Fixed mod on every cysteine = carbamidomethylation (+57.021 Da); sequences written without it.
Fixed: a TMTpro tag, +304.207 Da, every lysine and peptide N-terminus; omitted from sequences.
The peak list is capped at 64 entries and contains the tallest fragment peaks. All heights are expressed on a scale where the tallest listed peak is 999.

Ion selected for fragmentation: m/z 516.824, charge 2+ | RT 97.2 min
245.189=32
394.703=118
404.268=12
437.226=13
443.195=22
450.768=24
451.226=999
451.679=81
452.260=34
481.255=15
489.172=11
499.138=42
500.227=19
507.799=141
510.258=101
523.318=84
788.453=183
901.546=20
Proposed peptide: FAPPALL
Match probability: 95%
Other contenders: none found
Modified residues: only the fixed ones
Formula: C45[13C]7H82N8[15N]2O11
Matched intensity: 24%
Observed mass: 1031.633 Da
Specificity: one end was not made by the enzyme
Order not fixed by the main ion series: F1-A2, P3-A5
Labelled peaks:
  245.189 y2
  507.799 parent-H2O 2+
  523.318 b2
  788.453 b5
  901.546 b6

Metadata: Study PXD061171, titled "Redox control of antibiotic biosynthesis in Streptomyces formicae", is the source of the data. Material from Streptomyces formicae was analysed. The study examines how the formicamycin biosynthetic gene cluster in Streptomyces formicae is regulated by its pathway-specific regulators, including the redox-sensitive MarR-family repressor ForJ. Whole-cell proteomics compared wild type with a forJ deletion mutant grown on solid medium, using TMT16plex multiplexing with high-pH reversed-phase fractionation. Sample conditions: material: whole-cell biomass; medium: SFM agar; time: 5 days growth. Enzyme: trypsin. Instrument used: Orbitrap Eclipse. Fragmentation used: CID.